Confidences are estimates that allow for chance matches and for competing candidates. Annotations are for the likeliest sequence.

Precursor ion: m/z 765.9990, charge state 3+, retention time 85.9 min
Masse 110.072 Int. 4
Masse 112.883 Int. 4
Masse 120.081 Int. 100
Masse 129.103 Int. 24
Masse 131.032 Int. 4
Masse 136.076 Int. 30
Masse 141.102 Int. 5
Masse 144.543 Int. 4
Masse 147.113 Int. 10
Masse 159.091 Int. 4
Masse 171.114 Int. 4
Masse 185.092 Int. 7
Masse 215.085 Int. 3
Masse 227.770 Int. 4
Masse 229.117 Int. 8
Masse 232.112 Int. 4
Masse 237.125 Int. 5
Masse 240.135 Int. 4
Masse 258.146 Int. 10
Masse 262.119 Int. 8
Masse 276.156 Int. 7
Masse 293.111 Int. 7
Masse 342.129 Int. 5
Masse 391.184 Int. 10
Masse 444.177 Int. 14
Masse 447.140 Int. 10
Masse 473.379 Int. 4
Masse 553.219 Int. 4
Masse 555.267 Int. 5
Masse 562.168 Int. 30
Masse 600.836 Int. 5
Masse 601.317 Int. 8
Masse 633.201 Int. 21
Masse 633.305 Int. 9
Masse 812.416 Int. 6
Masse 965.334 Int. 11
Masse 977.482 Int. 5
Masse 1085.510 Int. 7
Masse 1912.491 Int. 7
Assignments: Imm-F (120.08), Imm-Y (136.08), b5 (562.17), y1-H2O (129.10), b6 (633.20), b9 (965.33), y2-H2O (258.15), b4 (447.14), y3 (391.18), y1 (147.11), y5 (633.31), internal-LD (229.12), internal-FN (262.12), y2 (276.16), y9 (1085.51), internal-AV (171.11), a2 (215.09)
Likeliest peptide: C[+39.9949]VGM[+15.9949]DAFNAVFSTTYELDEK
Probability correct: 40%
Measured neutral mass: 2294.975 Da

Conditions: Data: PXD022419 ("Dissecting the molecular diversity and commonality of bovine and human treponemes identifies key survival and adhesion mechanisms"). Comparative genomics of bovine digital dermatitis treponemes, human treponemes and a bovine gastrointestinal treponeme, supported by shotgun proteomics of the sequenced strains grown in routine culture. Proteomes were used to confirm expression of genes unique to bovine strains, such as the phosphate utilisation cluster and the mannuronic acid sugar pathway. Digestion: trypsin. Note that the instrument was Q Exactive.